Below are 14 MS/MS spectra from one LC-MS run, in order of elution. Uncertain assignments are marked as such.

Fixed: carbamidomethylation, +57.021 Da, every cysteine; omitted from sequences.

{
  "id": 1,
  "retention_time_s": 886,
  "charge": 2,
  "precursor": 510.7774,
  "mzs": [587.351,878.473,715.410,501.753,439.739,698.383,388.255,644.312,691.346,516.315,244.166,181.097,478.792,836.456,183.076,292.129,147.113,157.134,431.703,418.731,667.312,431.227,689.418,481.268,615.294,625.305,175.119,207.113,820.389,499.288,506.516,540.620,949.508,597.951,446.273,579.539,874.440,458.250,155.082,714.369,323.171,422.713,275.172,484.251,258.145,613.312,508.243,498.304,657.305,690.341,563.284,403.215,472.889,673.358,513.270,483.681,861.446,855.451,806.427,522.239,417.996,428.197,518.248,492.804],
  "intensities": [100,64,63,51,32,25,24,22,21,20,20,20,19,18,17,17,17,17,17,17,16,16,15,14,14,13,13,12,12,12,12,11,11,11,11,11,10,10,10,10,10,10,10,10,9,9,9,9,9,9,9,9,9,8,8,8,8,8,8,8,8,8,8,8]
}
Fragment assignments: 147.113 is y(1) +K, 275.172 is y(2) +Q, 388.255 is y(3) +L, 516.315 is y(4) +Q, 587.351 is y(5) +A, 715.410 is y(6) +Q, 878.473 is y(7) +Y, 439.739 is y(7) 2+, 949.508 is y(8) +A, 874.440 is b(8), 258.145 is y(2)-NH3, 498.304 is y(4)-H2O, 499.288 is y(4)-NH3, 698.383 is y(6)-NH3, 861.446 is y(7)-NH3, 431.227 is y(7)-NH3 2+, 615.294 is b(6)-H2O, 292.129 is int(YQ)
Rank 1: AAYQAQLQK (prob. 0.99)
Molecular formula: C45H73N13O14; Explained intensity: 44%; Backbone bonds with an ion: 8 of 8; Protein: Elongation factor G, mitochondrial (TGME49_260170, S8GCD1)

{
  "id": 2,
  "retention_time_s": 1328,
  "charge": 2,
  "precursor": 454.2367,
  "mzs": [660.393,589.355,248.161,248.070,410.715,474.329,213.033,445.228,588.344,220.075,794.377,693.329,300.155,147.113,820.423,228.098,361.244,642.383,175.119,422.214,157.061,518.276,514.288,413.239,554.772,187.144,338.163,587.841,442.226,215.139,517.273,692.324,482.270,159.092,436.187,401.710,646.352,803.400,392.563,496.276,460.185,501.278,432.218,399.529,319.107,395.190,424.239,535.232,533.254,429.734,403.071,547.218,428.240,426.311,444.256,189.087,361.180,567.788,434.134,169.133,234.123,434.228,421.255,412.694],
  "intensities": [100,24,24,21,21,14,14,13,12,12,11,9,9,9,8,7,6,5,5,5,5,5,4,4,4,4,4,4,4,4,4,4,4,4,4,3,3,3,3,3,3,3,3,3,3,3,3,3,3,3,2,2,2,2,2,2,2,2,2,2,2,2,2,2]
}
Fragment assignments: 175.119 is y(1) +R, 589.355 is y(5), 660.393 is y(6) +A, 820.423 is y(7) +C, 410.715 is y(7) 2+, 248.070 is b(2) +SC, 319.107 is b(3) +A, 642.383 is y(6)-H2O, 803.400 is y(7)-NH3, 401.710 is y(7)-H2O 2+, 220.075 is a(2), 445.228 is prec-H2O 2+, 187.144 is int(TL-CO), 215.139 is int(TL)
Rank 1: SCATLSLR (prob. 0.30)
Probably co-isolated: SCADLLTK, 2+, precursor 454.23. Ions: 147.113 is y(1), 248.161 is y(2), 361.244 is y(3), 434.134 is b(4), 474.329 is y(4), 547.218 is b(5)

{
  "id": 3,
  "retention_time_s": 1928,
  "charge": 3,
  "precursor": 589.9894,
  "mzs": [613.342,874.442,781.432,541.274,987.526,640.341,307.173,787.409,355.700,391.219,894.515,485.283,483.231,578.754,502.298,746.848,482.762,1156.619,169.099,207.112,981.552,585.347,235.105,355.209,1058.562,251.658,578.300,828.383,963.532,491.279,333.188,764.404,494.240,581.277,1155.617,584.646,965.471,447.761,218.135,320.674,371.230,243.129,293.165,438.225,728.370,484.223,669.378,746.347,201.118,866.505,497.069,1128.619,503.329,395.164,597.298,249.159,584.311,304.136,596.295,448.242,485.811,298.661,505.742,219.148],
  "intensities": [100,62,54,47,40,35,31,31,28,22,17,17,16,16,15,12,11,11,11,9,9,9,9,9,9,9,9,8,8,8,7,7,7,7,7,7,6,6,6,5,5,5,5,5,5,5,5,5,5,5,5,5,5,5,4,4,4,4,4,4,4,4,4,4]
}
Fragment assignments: 355.209 is y(3) +HAK, 541.274 is y(5) +GE, 640.341 is y(6) +V, 320.674 is y(6) 2+, 787.409 is y(7) +F, 874.442 is y(8) +S, 987.526 is y(9) +L, 1058.562 is y(10) +A, 1155.617 is y(11) +P, 485.283 is b(4), 613.342 is b(5) +Q, 307.173 is b(5) 2+, 355.700 is b(6) 2+ +P, 781.432 is b(7) +A, 391.219 is b(7) 2+, 894.515 is b(8) +L, 447.761 is b(8) 2+, 981.552 is b(9) +S, 491.279 is b(9) 2+, 1128.619 is b(10) +F, 298.661 is b(5)-NH3 2+, 764.404 is b(7)-NH3, 963.532 is b(9)-H2O, 482.762 is b(9)-NH3 2+, 585.347 is a(5), 584.311 is prec-NH3 3+, 207.112 is int(SF-CO), 235.105 is int(SF), 584.646 is prec-NH3 3+ isotope
Rank 1: RLTNQPALSFVGEHAK (prob. 0.99)
Molecular formula: C78H126N24O23; Explained intensity: 72%; Backbone bonds with an ion: 9 of 15; Protein: GTP-binding nuclear protein (TGME49_248340, A0A125YV46)

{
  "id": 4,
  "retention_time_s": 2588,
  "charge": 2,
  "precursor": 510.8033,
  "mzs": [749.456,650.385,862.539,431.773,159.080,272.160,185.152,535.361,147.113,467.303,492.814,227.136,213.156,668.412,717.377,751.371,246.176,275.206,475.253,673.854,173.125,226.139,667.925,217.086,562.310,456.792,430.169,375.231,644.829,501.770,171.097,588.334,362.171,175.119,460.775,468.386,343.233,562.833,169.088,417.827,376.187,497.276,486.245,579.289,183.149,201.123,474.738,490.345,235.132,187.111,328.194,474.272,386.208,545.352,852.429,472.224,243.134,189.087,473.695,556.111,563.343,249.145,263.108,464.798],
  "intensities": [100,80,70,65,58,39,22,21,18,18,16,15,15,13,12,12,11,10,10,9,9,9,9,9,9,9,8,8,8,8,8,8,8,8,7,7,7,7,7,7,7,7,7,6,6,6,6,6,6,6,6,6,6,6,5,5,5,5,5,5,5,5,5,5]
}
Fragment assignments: no assignments
Rank 1: no reliable match

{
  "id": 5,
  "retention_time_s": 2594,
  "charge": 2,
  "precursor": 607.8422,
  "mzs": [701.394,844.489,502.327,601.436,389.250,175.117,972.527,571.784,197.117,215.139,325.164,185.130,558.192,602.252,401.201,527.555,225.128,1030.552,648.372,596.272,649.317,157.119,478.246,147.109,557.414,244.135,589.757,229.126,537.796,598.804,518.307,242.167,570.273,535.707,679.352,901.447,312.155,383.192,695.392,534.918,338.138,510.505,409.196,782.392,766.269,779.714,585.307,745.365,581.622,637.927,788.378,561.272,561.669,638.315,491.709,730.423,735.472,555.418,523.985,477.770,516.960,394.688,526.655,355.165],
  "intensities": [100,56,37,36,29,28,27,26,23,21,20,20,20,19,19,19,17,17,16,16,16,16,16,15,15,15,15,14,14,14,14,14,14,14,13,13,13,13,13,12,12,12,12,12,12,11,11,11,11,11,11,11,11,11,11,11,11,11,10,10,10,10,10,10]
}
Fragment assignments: 175.117 is y(1) +R, 701.394 is y(7), 1030.552 is y(10) +DTL, 185.130 is b(2) +AL, 401.201 is b(4) +DT, 229.126 is y(2)-NH3, 383.192 is b(4)-H2O
Rank 1: ALDTLPSSALAR (prob. 0.60); ELQNEVITLR (prob. 0.05)
The evidence is split between these peptides.

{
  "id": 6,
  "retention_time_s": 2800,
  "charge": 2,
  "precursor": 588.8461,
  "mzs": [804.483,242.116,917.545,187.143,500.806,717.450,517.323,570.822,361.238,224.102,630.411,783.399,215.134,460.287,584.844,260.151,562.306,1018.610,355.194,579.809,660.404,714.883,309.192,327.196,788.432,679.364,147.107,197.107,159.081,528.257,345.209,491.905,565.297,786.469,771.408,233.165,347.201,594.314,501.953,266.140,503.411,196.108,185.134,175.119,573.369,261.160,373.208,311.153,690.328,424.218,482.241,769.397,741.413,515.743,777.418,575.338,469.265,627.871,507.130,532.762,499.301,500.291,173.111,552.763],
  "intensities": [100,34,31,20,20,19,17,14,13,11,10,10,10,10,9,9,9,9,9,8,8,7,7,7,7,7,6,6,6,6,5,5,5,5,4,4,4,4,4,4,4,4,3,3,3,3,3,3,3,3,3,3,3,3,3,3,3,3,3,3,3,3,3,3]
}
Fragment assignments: 361.238 is y(3) +TLK, 630.411 is y(6) +LGV, 717.450 is y(7) +S, 804.483 is y(8) +S, 1018.610 is y(10) +TI, 373.208 is b(4), 786.469 is y(8)-H2O, 500.806 is y(10)-H2O 2+, 242.116 is b(3)-H2O, 355.194 is b(4)-H2O, 345.209 is a(4)
Rank 1: GTTISSLGVTLK (prob. 0.90)
Molecular formula: C51H93N13O18; Explained intensity: 41%; Backbone bonds with an ion: 5 of 11; Protein: CTP synthase (TGME49_299210, A0A125YT78)

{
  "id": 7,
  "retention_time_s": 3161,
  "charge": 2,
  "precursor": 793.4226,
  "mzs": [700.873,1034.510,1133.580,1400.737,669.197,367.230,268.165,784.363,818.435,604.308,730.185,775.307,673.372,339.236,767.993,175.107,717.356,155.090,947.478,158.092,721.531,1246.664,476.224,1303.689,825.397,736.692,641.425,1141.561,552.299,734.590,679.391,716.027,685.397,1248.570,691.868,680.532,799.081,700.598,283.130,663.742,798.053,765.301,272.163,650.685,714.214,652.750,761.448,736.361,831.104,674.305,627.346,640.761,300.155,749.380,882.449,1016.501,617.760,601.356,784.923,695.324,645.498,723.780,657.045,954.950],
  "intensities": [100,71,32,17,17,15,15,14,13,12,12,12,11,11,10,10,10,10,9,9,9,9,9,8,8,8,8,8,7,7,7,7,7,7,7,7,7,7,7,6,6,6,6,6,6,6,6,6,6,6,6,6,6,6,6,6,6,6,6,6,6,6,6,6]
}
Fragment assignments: 1034.510 is b(10), 158.092 is y(1)-NH3, 627.346 is y(11)-NH3 2+, 1016.501 is b(10)-H2O
Rank 1: VDTLSQVPHGIYTR (prob. 0.25)
Probably co-isolated: NAPGLVSETLQEATR, 2+, precursor 793.41. Ions: 604.308 is y(5), 818.435 is y(7), 947.478 is y(8), 1133.580 is y(10), 1246.664 is y(11), 1303.689 is y(12), 1400.737 is y(13)

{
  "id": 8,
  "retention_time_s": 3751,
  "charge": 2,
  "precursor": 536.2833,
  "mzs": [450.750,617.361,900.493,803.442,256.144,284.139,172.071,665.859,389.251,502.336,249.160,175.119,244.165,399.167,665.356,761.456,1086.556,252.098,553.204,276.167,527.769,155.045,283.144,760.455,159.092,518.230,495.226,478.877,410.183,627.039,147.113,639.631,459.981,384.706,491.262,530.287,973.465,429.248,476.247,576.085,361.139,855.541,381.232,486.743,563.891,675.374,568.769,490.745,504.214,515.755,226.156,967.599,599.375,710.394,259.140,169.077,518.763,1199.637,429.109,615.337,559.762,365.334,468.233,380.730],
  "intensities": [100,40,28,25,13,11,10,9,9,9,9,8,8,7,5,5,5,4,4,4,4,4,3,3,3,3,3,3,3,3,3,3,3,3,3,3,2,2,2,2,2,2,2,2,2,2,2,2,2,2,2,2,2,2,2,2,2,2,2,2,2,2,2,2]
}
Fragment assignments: 175.119 is y(1) +R, 276.167 is y(2) +T, 389.251 is y(3) +L, 502.336 is y(4) +L, 617.361 is y(5) +D, 803.442 is y(6) +W, 900.493 is y(7) +P, 450.750 is y(7) 2+, 172.071 is b(2) +GN, 259.140 is y(2)-NH3, 155.045 is b(2)-NH3, 252.098 is b(3)-NH3, 553.204 is b(5)-NH3, 527.769 is prec-NH3 2+, 256.144 is int(PW-CO), 284.139 is int(PW), 399.167 is int(PWD), 159.092 is Imm-W
Rank 1: GNPWDLLTR (prob. 0.99)
Molecular formula: C48H74N14O14; Explained intensity: 68%; Backbone bonds with an ion: 7 of 8; Protein: AP2 domain transcription factor AP2VIII-4 (AP2VIII4, S8F1W8)

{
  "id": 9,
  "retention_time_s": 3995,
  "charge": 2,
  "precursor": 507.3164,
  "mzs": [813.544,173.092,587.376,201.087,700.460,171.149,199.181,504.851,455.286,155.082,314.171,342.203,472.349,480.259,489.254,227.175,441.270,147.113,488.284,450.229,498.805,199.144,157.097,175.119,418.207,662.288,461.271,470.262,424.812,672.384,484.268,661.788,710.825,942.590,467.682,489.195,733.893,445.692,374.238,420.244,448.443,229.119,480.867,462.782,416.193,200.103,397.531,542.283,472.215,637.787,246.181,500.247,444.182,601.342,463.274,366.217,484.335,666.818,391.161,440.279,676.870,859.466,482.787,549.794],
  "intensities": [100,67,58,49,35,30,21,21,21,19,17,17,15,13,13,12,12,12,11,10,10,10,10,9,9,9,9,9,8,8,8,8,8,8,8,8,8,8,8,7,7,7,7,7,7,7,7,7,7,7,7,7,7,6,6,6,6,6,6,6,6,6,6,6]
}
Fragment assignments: no assignments
Rank 1: unknown

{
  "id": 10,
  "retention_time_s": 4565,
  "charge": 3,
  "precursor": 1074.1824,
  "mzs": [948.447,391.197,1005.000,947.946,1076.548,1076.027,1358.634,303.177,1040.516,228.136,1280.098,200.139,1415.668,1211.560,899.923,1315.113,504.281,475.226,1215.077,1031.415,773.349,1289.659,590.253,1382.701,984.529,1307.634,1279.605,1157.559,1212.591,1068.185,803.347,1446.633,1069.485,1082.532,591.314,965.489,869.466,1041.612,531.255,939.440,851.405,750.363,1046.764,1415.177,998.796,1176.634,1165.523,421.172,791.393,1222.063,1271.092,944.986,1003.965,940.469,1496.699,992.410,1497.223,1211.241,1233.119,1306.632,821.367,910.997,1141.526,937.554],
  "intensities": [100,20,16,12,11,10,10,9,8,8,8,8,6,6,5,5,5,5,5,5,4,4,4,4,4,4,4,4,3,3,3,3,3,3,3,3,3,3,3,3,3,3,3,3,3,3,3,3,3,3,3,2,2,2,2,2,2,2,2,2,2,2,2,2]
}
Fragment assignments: no assignments
Rank 1: no peptide assigned

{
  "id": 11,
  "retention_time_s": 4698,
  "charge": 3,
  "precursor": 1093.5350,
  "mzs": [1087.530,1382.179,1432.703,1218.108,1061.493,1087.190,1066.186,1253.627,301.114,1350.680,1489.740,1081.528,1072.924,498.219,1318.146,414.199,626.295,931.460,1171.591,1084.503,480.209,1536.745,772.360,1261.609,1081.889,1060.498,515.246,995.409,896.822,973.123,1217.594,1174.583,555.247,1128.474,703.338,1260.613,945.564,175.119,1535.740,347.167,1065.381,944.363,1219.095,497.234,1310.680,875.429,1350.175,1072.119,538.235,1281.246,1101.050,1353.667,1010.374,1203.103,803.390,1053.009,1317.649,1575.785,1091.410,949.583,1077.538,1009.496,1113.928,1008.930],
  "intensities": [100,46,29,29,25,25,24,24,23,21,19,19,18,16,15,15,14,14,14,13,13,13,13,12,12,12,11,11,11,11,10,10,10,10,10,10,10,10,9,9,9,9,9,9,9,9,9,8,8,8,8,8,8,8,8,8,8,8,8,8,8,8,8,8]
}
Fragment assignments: no assignments
Rank 1: unassigned

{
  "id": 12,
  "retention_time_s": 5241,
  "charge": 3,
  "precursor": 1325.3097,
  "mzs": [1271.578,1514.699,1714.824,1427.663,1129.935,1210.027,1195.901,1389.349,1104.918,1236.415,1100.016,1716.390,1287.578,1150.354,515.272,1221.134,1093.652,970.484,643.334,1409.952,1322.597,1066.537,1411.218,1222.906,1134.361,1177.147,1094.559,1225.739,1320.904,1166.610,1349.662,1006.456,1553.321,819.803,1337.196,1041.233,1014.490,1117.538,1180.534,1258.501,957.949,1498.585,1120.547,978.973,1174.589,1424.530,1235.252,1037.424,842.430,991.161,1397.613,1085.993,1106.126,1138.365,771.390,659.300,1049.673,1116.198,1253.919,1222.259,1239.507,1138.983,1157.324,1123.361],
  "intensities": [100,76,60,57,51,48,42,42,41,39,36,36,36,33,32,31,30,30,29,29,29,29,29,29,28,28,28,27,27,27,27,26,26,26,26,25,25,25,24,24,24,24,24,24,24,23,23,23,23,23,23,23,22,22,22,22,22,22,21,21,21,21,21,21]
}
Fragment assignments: no assignments
Rank 1: unknown

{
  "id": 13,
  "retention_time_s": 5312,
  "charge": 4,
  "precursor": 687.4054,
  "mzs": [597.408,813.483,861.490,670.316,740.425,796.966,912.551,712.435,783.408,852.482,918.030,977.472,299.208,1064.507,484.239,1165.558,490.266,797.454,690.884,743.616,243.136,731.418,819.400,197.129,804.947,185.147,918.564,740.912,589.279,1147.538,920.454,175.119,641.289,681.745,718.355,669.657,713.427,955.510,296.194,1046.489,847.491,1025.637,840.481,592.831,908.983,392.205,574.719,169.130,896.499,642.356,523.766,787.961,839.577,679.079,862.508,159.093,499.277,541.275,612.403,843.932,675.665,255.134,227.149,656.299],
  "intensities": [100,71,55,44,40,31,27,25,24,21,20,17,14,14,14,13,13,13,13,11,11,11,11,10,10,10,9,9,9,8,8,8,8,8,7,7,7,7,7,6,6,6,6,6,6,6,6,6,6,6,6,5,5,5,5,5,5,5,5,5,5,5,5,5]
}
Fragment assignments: 175.119 is y(1) +R, 597.408 is y(5), 299.208 is y(5) 2+, 712.435 is y(6) +D, 813.483 is y(7) +T, 912.551 is y(8) +V, 1025.637 is y(9) +L, 840.481 is b(8), 955.510 is b(9) +D, 592.831 is b(11) 2+ +KT, 690.884 is b(13) 2+ +PV, 740.425 is b(14) 2+ +V, 796.966 is b(15) 2+ +L, 861.490 is b(16) 2+ +E, 918.030 is b(17) 2+ +L, 731.418 is b(14)-H2O 2+, 787.961 is b(15)-H2O 2+, 852.482 is b(16)-H2O 2+, 197.129 is int(PV), 243.136 is int(LE)
Rank 1: EGVKLEALDKTPVVLELVTDPVILR (prob. 0.99)
Molecular formula: C125H216N30O38; Explained intensity: 55%; Backbone bonds with an ion: 12 of 24; Protein: Dense granule protein GRA12 (TGME49_275860, S8GJ92)

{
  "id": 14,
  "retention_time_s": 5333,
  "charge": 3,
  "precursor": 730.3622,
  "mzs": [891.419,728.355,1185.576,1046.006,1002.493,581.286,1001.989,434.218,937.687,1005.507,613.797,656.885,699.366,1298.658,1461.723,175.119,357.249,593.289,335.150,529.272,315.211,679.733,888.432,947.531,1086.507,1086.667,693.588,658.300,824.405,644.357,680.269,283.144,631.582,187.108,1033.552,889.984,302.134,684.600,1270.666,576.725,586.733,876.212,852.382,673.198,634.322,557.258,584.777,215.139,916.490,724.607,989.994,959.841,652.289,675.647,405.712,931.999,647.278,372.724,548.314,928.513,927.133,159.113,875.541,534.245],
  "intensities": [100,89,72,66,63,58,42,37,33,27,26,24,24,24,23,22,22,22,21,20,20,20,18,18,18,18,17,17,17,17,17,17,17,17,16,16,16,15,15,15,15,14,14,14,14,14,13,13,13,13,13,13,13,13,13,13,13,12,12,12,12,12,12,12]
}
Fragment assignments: 175.119 is y(1) +R, 335.150 is y(2) +C, 434.218 is y(3) +V, 581.286 is y(4) +F, 728.355 is y(5) +F, 891.419 is y(6) +Y, 1001.989 is y(15) 2+, 187.108 is b(2) +VS, 302.134 is b(3) +D, 1185.576 is b(10), 593.289 is b(10) 2+, 1298.658 is b(11) +I, 1461.723 is b(12) +Y, 584.777 is b(10)-NH3 2+, 159.113 is a(2), 1270.666 is a(11), 1002.493 is y(15) 2+ isotope
Rank 1: VSDLQRLDEEIYFFVCR (prob. 0.99)
Molecular formula: C98H149N25O30S; Explained intensity: 44%; Backbone bonds with an ion: 9 of 16; Protein: DnaJ domain-containing protein (TGME49_223420, S8F076)

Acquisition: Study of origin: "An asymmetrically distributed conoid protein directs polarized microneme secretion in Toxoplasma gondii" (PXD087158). organism=Toxoplasma gondii ME49. Proximity-labelling proteomics in Toxoplasma gondii to map protein neighbourhoods of the inner conoid. CF5-TurboID samples were compared with cytosolic TurboID controls, and N- and C-terminal ICAT TurboID fusions were compared with matching controls, with two to three biological replicates each. Sample details: extract: streptavidin enrichment of biotinylated proteins, in-gel tryptic digest. Proteolysis was carried out with trypsin.